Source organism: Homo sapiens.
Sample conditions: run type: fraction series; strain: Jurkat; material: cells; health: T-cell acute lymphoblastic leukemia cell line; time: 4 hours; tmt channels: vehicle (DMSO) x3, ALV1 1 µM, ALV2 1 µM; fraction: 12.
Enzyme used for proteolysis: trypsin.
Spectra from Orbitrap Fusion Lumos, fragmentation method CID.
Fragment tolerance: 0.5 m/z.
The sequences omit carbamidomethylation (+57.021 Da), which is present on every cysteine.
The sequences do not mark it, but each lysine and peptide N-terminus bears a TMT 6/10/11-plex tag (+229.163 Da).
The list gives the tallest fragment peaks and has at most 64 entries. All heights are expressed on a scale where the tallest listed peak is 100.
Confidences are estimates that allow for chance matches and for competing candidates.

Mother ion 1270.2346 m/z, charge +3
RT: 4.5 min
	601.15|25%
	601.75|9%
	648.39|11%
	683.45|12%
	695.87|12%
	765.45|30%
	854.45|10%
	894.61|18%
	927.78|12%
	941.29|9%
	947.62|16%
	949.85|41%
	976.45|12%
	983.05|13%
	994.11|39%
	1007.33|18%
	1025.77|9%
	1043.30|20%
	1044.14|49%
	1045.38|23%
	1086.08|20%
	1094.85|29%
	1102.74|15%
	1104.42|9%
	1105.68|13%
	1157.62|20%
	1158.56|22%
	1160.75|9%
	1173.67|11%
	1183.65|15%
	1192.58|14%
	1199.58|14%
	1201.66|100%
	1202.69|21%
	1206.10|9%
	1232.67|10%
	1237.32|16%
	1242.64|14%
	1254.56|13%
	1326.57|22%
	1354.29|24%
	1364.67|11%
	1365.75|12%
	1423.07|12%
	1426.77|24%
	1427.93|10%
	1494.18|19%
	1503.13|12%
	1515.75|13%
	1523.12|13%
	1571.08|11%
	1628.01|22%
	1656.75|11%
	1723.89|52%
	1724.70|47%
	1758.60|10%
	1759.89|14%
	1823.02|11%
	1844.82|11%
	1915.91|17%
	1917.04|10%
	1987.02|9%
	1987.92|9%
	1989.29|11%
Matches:
- LGLGIDEDDPTADDTSAAVTEEM(diox)PPLEGDDDTSR [toss-up, 40%]
- something else [toss-up, 60%]
Observed mass: 3807.682 Da
Ion assignments: {"765.45": "y(7)", "894.61": "y(8)", "1007.33": "y(9)", "1104.42": "y(10)", "1201.66": "y(11)", "1364.67": "y(12)", "1823.02": "y(16)", "947.62": "y(17)^2", "983.05": "y(18)^2", "1326.57": "y(25)^2", "683.45": "b(5)", "927.78": "b(7)", "1157.62": "b(9)", "1254.56": "b(10)", "1426.77": "b(12)", "1656.75": "b(14)", "1844.82": "b(16)", "1915.91": "b(17)", "1987.02": "b(18)", "994.11": "b(18)^2", "1158.56": "b(21)^2", "1523.12": "b(27)^2", "949.85": "b(17)-H2O^2", "1723.89": "y(15) or b(31)^2", "1202.69": "y(11) 13C", "1365.75": "y(12) 13C", "1427.93": "b(12) 13C", "1917.04": "b(17) 13C", "1987.92": "b(18) 13C"}